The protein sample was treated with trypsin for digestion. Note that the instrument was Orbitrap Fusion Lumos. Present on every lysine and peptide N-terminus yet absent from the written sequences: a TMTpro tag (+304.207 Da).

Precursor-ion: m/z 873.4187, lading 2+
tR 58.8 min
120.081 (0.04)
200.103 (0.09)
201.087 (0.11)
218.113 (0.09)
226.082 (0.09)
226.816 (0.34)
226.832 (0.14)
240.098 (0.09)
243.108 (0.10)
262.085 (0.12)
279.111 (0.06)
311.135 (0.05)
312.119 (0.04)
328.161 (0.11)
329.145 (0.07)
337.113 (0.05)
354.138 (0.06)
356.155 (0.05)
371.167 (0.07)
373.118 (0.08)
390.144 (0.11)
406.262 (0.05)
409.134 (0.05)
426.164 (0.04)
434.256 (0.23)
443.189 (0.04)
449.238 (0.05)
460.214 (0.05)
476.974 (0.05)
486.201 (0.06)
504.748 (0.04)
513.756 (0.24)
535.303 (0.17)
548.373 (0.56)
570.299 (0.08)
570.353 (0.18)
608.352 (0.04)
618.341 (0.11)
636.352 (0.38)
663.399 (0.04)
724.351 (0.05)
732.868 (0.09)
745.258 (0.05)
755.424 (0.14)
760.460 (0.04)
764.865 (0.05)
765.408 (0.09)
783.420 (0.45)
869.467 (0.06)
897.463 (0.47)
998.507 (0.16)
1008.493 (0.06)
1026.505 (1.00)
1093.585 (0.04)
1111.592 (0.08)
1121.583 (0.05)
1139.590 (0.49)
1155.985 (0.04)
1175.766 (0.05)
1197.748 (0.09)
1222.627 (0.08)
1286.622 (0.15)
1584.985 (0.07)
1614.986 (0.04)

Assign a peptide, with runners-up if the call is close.
ETTFNELM(+15.99)NQQA
Certainty: very strong

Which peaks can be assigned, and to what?
y2 at 218.113, y4 at 460.214, b1 at 434.256, b2 at 535.303, b3 at 636.352, b4 at 783.420, b5 at 897.463, b6 at 1026.505, b7 at 1139.590, b8 at 1286.622, y2-H2O at 200.103, y2-NH3 at 201.087, y3-H2O at 328.161, y3-NH3 at 329.145, y4-NH3 at 443.189, b3-H2O at 618.341, b4-H2O at 765.408, b6-H2O at 1008.493, b7-H2O at 1121.583, b8-CH4SO at 1222.627, a1 at 406.262, a3 at 608.352, a4 at 755.424, a5 at 869.467, a6 at 998.507, a7 at 1111.592, int. NQ at 243.108, int. M(+15.99)N at 262.085, int. NQQ at 371.167, int. M(+15.99)NQ at 390.144, immonium F at 120.081

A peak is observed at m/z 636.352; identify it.
m/z 636.352 is identified as b3, representing the first 3 residues (ETT), charge 1+.

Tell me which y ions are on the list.
y2 and y4.

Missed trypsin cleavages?
The peptide contains none.

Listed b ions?
b1, b2, b3, b4, b5, b6, b7 and b8.